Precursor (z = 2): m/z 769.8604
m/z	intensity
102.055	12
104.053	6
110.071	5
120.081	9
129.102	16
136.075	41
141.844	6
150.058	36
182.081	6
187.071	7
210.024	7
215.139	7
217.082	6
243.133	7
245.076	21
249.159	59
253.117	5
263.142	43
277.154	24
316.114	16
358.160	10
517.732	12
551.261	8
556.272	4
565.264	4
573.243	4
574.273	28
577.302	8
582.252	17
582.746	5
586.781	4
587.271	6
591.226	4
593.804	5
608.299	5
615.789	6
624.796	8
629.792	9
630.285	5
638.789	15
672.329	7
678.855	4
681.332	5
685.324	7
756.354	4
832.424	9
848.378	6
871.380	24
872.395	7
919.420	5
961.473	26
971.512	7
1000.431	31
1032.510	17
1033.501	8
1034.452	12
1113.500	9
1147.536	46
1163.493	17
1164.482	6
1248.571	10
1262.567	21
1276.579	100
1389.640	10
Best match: IYGSRGPTEADELM, very high, 99%
PTMs: none; Chemical formula: C65H103N17O24S; Precursor mass error: -1.3 ppm; Share of listed intensity explained: 64%; Bonds covered: 8 of 13; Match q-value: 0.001; Protein: Glucose-6-phosphate 1-dehydrogenase (G6PD, P11413); Observed mass: 1537.706 Da
Fragment ions:
m/z 102.055: immonium E
m/z 104.053: immonium M
m/z 136.075: immonium Y
m/z 150.058: y1
m/z 187.071: internal AD
m/z 215.139: internal EL-CO
m/z 217.082: internal DE-CO
m/z 243.133: internal EL
m/z 245.076: internal DE
m/z 249.159: a2
m/z 263.142: y2
m/z 277.154: b2
m/z 316.114: internal EAD
m/z 358.160: internal DEL
m/z 565.264: b11-H2O^2+
m/z 574.273: b11^2+
m/z 577.302: b5
m/z 629.792: b12-H2O^2+
m/z 630.285: b12-NH3^2+
m/z 638.789: b12^2+
m/z 832.424: b8
m/z 961.473: b9
m/z 1032.510: b10
m/z 1147.536: b11
m/z 1262.567: y12
m/z 1276.579: b12

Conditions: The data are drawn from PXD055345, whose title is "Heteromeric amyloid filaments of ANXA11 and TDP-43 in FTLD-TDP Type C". The sample derives from Homo sapiens. The sample: material: prefrontal cortex, sarkosyl-insoluble filament extract; clinical group: FTLD-TDP type C; extract: sarkosyl-insoluble, chymotrypsin digest; fraction: 1. Digestion enzyme: chymotrypsin. Instrument = Q Exactive Plus; fragmentation = HCD.